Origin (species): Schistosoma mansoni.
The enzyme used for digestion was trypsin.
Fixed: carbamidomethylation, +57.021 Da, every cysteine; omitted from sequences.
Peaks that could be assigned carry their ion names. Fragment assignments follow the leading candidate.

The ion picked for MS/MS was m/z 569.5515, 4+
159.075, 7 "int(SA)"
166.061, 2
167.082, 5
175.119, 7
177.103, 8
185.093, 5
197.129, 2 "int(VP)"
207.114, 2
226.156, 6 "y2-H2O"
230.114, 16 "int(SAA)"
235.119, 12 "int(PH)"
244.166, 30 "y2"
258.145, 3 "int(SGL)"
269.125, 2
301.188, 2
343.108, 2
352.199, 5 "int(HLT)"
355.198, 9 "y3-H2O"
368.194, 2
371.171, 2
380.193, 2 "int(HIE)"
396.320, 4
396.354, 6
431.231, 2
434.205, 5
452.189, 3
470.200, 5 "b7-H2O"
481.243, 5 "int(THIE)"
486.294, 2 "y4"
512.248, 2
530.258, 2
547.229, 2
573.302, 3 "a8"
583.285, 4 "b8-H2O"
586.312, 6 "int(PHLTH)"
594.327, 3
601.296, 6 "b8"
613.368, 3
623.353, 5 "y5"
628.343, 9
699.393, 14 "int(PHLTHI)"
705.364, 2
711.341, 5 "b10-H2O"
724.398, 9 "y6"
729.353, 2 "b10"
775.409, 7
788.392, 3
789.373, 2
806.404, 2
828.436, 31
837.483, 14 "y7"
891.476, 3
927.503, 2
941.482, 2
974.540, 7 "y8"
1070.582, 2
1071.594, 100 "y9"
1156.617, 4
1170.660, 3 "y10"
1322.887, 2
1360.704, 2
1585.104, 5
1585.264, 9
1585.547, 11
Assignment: AAGGSSGLAGFSAAVPHLTHIEPK
Probability correct: 90%
Mods: none; Molecular formula: C101H159N29O31; Error: +0.5 ppm; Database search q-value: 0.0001; Measured neutral mass: 2274.177 Da; Order taken from the database: A1-L8, A9-G10, F11-A14, I21-E22, P23-K24